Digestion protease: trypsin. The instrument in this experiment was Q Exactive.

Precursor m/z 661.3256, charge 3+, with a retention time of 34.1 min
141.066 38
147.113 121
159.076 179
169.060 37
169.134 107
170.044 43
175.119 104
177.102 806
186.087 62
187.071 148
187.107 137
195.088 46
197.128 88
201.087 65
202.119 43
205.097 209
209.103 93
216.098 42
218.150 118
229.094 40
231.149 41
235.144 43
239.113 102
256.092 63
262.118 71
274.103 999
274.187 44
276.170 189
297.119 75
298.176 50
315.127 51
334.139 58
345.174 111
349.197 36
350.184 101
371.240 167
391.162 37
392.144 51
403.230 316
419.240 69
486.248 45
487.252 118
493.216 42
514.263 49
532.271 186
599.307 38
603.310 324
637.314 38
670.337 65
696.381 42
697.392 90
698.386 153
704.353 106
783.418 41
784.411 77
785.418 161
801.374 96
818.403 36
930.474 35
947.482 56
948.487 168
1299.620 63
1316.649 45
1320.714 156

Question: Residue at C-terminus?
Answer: Lysine (K)

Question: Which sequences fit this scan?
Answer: GFGEFKPVTSNNTAEGQAK (prob. 99%)

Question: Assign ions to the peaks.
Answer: y1 147.113, y2 218.150, y4 403.230, y4²⁺ 202.119, y5 532.271, y6 603.310, y7 704.353, y8 818.403, y13 1316.649, b2 205.097, b3 262.118, b4 391.162, y5-H2O 514.263, y8-NH3 801.374, y13-NH3 1299.620, a2 177.102, internal PVT 298.176, internal FGE 334.139
Likely co-fragmented peptide: TGDVYSPLHAMK, charge 2, m/z 659.83; its peaks: b2 159.076, b3 274.103, y4 486.248, y6 696.381, y7 783.418